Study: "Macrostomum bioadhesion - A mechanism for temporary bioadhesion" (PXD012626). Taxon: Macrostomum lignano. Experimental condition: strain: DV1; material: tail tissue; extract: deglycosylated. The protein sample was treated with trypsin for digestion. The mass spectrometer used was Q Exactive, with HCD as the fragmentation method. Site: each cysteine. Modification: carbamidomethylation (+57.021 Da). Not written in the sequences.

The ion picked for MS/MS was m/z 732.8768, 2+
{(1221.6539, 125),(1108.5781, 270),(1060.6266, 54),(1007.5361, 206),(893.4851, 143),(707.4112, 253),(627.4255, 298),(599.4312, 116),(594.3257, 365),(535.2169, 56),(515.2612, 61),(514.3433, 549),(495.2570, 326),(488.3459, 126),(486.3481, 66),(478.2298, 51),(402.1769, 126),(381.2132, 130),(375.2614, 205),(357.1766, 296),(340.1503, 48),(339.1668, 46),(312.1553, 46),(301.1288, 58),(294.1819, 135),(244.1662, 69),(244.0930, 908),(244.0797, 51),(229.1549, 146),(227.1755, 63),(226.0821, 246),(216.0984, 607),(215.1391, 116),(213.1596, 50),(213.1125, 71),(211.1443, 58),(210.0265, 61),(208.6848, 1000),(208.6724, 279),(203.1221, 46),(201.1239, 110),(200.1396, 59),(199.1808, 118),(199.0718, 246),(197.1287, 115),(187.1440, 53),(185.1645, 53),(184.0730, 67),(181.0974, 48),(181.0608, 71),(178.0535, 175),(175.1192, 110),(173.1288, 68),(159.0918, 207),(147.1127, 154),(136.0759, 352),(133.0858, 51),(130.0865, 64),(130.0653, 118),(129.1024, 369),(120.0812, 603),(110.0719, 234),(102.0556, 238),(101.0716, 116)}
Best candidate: NELTNWIVNSFK
How sure: almost certain, 99%
Modifications: none; Chemical formula: C67H101N17O20; Calculated mass: 1463.7409 Da; Share of listed intensity explained: 55%; Protein: Reticulocalbin-3 (BOX15_Mlig024316g1, A0A267GP25); Protein positions: 95-106; Precursor neutral mass: 1463.739 Da
Matched peaks:
{(1221.6539, 125) y10,(1108.5781, 270) y9,(1060.6266, 54) ?,(1007.5361, 206) y8,(893.4851, 143) y7,(707.4112, 253) y6,(627.4255, 298) ?,(599.4312, 116) ?,(594.3257, 365) y5,(535.2169, 56) ?,(515.2612, 61) internal LTNW,(514.3433, 549) ?,(495.2570, 326) y4,(488.3459, 126) ?,(486.3481, 66) ?,(478.2298, 51) y4-NH3,(402.1769, 126) internal TNW,(381.2132, 130) y3,(375.2614, 205) ?,(357.1766, 296) b3,(340.1503, 48) b3-NH3,(339.1668, 46) b3-H2O,(312.1553, 46) ?,(301.1288, 58) internal NW,(294.1819, 135) y2,(244.1662, 69) ?,(244.0930, 908) b2,(244.0797, 51) ?,(229.1549, 146) ?,(227.1755, 63) ?,(226.0821, 246) b2-H2O,(216.0984, 607) a2,(215.1391, 116) internal LT,(213.1596, 50) internal IV,(213.1125, 71) ?,(211.1443, 58) ?,(210.0265, 61) ?,(208.6848, 1000) ?,(208.6724, 279) ?,(203.1221, 46) ?,(201.1239, 110) ?,(200.1396, 59) ?,(199.1808, 118) ?,(199.0718, 246) ?,(197.1287, 115) internal LT-H2O,(187.1440, 53) internal LT-CO,(185.1645, 53) internal IV-CO,(184.0730, 67) ?,(181.0974, 48) ?,(181.0608, 71) ?,(178.0535, 175) ?,(175.1192, 110) ?,(173.1288, 68) ?,(159.0918, 207) imm. W,(147.1127, 154) y1,(136.0759, 352) ?,(133.0858, 51) ?,(130.0865, 64) y1-NH3,(130.0653, 118) ?,(129.1024, 369) y1-H2O,(120.0812, 603) imm. F,(110.0719, 234) ?,(102.0556, 238) imm. E,(101.0716, 116) ?}